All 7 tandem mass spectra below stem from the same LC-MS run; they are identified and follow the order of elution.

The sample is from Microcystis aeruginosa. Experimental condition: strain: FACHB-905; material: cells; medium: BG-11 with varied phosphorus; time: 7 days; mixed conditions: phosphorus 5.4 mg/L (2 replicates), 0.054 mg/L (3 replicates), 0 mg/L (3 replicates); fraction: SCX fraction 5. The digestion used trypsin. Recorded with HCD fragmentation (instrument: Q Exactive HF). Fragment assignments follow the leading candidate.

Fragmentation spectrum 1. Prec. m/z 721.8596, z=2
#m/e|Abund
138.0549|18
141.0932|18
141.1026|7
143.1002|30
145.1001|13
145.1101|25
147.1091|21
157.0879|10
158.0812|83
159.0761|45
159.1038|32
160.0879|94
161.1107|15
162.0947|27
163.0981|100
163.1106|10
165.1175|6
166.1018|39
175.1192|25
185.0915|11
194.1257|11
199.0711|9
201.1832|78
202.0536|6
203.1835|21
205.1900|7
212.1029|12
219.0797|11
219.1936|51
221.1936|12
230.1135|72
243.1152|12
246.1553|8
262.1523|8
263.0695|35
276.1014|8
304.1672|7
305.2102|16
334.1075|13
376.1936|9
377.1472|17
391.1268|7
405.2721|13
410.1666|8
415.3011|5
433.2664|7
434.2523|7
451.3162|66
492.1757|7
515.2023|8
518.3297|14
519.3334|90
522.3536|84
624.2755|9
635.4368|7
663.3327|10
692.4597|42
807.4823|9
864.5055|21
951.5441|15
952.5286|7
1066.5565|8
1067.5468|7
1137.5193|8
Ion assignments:
mz,ion
451.3162,y1 +K(+304.21)
522.3536,y2 +A
635.4368,y3 +I
692.4597,y4 +G
807.4823,y5 +D
864.5055,y6 +G
951.5441,y7 +S
1066.5565,y8 +D
159.0761,b2 +TG
230.1135,b3 +A
377.1472,b4 +M(+15.99)
492.1757,b5 +D
212.1029,b3-H2O
276.1014,internal-GAM(+15.99)
334.1075,internal-AM(+15.99)D
391.1268,internal-GAM(+15.99)D
305.2102,cleaved tag
Best hit: TGAM(+15.99)DSGDGIAK(+304.21) (prob. 99%)
PTMs: oxidation on M4 and an iTRAQ 8-plex tag on K12
Elemental formula: C51[13C]7H99N16[15N]O23S
Calculated mass: 1441.7026 Da
Protein match: Photosystem II CP47 reaction center protein (psbB, B0JLU7)
Protein positions: 327-338
Taxon: Microcystis aeruginosa
Measured neutral mass: 1441.705 Da

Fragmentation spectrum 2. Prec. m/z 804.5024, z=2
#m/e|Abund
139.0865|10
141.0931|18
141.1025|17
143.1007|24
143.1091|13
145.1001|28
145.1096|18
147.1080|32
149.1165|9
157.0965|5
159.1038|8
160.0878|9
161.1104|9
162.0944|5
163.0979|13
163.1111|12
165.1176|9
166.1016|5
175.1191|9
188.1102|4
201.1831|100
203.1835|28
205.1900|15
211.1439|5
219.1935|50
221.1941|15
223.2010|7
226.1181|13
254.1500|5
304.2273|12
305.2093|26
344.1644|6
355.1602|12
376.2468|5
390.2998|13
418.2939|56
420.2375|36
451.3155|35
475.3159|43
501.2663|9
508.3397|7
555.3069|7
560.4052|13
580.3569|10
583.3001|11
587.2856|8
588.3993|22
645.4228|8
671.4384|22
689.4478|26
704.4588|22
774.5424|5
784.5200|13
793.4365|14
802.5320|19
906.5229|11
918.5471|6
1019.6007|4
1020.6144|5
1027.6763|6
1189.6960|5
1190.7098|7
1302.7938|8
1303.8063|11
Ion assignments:
mz,ion
451.3155,y1 +K(+304.21)
580.3569,y2 +E
918.5471,y5 +LPQ
1019.6007,y6 +T
1189.6960,y8 +GI
418.2939,b1 +(+304.21)-L
475.3159,b2 +G
588.3993,b3 +I
689.4478,b4 +T
802.5320,b5 +L
671.4384,b4-H2O
784.5200,b5-H2O
390.2998,a1
560.4052,a3
355.1602,internal-PQE
305.2093,cleaved tag
1190.7098,y8 isotope
Best hit: (+304.21)-LGITLPQEK(+304.21) selected as M+1 (prob. 99%)
PTMs: an iTRAQ 8-plex tag on the N-terminus and an iTRAQ 8-plex tag on K9
Elemental formula: C59[13C]14H127N17[15N]2O20
Calculated mass: 1605.9915 Da
Protein match: DNA-directed RNA polymerase subunit alpha (rpoA, B0JY38)
Protein positions: 303-311
Taxon: Microcystis aeruginosa
Measured neutral mass: 1606.990 Da (M+1 peak)

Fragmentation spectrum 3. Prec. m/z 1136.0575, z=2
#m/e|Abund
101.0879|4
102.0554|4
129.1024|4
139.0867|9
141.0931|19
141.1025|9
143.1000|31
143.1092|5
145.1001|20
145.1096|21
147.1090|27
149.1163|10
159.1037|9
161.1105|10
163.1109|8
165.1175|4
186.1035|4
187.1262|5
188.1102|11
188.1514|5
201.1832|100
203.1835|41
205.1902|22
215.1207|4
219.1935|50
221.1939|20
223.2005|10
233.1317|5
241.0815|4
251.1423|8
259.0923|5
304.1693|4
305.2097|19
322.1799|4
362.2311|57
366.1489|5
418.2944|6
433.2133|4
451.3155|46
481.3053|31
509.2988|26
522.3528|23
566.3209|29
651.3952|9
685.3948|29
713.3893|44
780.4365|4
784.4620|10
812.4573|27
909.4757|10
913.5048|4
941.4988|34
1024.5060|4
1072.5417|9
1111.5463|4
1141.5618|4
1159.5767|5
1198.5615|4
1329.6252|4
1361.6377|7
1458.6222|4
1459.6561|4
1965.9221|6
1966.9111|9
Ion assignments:
mz,ion
451.3155,y1 +K(+304.21)
522.3528,y2 +A
651.3952,y3 +E
780.4365,y4 +E
909.4757,y5 +E
1024.5060,y6 +D
1111.5463,y7 +S
1198.5615,y8 +S
1329.6252,y9 +M
362.2311,b1 +(+304.21)-G
509.2988,b2 +F
566.3209,b3 +G
713.3893,b4 +F
812.4573,b5 +V
941.4988,b6 +E
1072.5417,b7 +M
1159.5767,b8 +S
1361.6377,b10 +SD
1141.5618,b8-H2O
481.3053,a2
685.3948,a4
784.4620,a5
913.5048,a6
102.0554,imm. E
305.2097,cleaved tag
Best hit: (+304.21)-GFGFVEMSSDEEEAK(+304.21) selected as M+1 (prob. 99%)
PTMs: an iTRAQ 8-plex tag on the N-terminus and an iTRAQ 8-plex tag on K15
Elemental formula: C85[13C]14H152N22[15N]2O34S
Calculated mass: 2269.1034 Da
Protein match: RNA-binding region protein (MAE_45870, B0JUG1)
Protein positions: 43-57
Taxon: Microcystis aeruginosa
Measured neutral mass: 2270.100 Da (M+1 peak)

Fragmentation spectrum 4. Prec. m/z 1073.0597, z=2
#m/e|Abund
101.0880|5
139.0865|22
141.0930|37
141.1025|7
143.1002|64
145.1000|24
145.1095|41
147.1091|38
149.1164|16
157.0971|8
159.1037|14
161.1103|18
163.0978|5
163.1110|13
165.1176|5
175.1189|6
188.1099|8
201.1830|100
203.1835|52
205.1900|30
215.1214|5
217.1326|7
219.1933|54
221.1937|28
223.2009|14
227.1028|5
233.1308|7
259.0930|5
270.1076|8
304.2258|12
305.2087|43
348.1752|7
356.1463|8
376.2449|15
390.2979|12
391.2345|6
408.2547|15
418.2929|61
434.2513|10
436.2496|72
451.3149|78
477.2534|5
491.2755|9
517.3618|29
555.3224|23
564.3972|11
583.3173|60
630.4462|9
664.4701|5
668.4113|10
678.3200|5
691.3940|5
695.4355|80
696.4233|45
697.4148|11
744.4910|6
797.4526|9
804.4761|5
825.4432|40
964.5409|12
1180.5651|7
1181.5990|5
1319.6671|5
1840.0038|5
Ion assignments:
mz,ion
451.3149,y1 +K(+304.21)
695.4355,y3 +PF
964.5409,y6 +PGD
1319.6671,y9 +PEE
436.2496,b1 +(+304.21)-M
583.3173,b2 +F
825.4432,b4 +IE
408.2547,a1
555.3224,a2
668.4113,a3
797.4526,a4
270.1076,internal-PGD
305.2087,cleaved tag
Best hit: (+304.21)-MFIEPEEPGDPFK(+304.21) selected as M+1 (prob. 99%)
PTMs: an iTRAQ 8-plex tag on the N-terminus and an iTRAQ 8-plex tag on K13
Elemental formula: C85[13C]14H150N20[15N]2O28S
Calculated mass: 2143.1121 Da
Protein match: Putative peroxiredoxin (MAE_62780, B0JLA1)
Protein positions: 140-152
Taxon: Microcystis aeruginosa
Measured neutral mass: 2144.105 Da (M+1 peak)

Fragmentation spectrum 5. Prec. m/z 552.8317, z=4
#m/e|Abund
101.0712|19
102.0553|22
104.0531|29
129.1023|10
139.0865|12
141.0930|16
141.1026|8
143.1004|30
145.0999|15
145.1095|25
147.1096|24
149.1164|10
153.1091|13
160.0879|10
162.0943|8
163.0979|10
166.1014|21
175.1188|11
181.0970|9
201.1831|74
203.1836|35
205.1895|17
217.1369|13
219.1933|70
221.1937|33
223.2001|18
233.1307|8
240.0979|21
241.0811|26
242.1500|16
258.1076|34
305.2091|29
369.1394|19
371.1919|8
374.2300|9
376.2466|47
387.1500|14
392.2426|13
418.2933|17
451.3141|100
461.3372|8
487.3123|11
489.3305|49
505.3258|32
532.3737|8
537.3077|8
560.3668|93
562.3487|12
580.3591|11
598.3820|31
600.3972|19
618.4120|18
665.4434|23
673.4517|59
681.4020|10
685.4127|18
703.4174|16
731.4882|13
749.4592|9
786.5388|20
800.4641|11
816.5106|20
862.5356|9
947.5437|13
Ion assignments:
mz,ion
451.3141,y1 +K(+304.21)
665.4434,y3 +IT
376.2466,b1 +(+304.21)-A
489.3305,b2 +L
560.3668,b3 +A
673.4517,b4 +I
786.5388,b5 +L
461.3372,a2
532.3737,a3
369.1394,internal-QEE-H2O
371.1919,internal-LQE
387.1500,internal-QEE
101.0712,imm. Q
102.0553,imm. E
305.2091,cleaved tag
Best hit: (+304.21)-ALAILQEEQEIITK(+304.21) selected as M+1 (prob. 98%)
PTMs: an iTRAQ 8-plex tag on the N-terminus and an iTRAQ 8-plex tag on K14
Elemental formula: C85[13C]14H171N23[15N]2O30
Calculated mass: 2206.3034 Da
Protein match: ATP synthase F0 subunit B (MAE_06805, B3DF87)
Protein positions: 78-91
Taxon: Microcystis aeruginosa
Measured neutral mass: 2207.298 Da (M+1 peak)

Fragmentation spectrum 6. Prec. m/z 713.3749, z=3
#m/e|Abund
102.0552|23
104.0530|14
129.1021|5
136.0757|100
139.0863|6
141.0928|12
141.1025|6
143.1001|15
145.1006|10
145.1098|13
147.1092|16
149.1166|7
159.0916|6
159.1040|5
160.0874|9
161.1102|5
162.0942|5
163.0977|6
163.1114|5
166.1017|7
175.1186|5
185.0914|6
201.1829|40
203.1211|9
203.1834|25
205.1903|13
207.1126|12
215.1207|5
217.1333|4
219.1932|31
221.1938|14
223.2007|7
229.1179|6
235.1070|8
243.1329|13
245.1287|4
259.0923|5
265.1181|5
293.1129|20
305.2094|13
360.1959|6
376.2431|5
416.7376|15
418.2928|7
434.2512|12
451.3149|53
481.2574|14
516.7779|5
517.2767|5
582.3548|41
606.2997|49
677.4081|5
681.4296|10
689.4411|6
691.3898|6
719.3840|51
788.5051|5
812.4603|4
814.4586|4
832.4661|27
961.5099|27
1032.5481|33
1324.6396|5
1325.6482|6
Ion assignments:
mz,ion
451.3149,y1 +K(+304.21)
582.3548,y2 +M
681.4296,y3 +V
812.4603,y4 +M
434.2512,b1 +(+304.21)-E
606.2997,b3 +GD
719.3840,b4 +I
832.4661,b5 +I
961.5099,b6 +E
1032.5481,b7 +A
1324.6396,b9 +YE
814.4586,b5-H2O
691.3898,a4
207.1126,internal-AY-CO
229.1179,internal-DI
235.1070,internal-AY
243.1329,internal-IE
265.1181,internal-YE-CO
293.1129,internal-YE
102.0552,imm. E
104.0530,imm. M
136.0757,imm. Y
305.2094,cleaved tag
1325.6482,b9 isotope
Best hit: (+304.21)-EGDIIEAYEMVMK(+304.21) selected as M+2 (prob. 99%)
PTMs: an iTRAQ 8-plex tag on the N-terminus and an iTRAQ 8-plex tag on K13
Elemental formula: C80[13C]14H154N20[15N]2O29S2
Calculated mass: 2135.1104 Da
Protein match: Translation initiation factor IF-2 (infB, B0JU67)
Protein positions: 992-1004
Taxon: Microcystis aeruginosa
Measured neutral mass: 2137.103 Da (M+2 peak)

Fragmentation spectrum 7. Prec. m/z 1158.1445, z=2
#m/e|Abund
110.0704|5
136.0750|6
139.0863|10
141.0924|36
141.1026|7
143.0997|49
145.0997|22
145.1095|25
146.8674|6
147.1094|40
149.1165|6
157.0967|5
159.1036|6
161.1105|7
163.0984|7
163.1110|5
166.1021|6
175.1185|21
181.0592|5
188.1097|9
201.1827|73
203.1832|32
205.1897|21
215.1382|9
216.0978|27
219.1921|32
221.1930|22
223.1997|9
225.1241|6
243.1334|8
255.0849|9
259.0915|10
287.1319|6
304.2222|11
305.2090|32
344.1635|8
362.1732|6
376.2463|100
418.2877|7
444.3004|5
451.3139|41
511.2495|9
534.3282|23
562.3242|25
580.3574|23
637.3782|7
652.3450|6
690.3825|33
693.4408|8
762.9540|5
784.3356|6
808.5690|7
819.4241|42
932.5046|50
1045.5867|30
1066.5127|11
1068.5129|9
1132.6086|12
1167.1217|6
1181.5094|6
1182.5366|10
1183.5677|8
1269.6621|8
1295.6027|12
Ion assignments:
mz,ion
451.3139,y1 +K(+304.21)
580.3574,y2 +E
693.4408,y3 +L
1269.6621,y9
376.2463,b1 +(+304.21)-A
562.3242,b2 +W
690.3825,b3 +Q
819.4241,b4 +E
932.5046,b5 +L
1045.5867,b6 +I
1132.6086,b7 +S
534.3282,a2
305.2090,cleaved tag
Best hit: (+304.21)-AWQELISSATTELEK(+304.21) selected as M+1 (prob. 99%)
PTMs: an iTRAQ 8-plex tag on the N-terminus and an iTRAQ 8-plex tag on K15
Elemental formula: C89[13C]14H168N24[15N]2O33
Calculated mass: 2313.2678 Da
Protein match: Uncharacterized protein (MAE_51710, B0JXA6)
Protein positions: 205-219
Taxon: Microcystis aeruginosa
Measured neutral mass: 2314.274 Da (M+1 peak)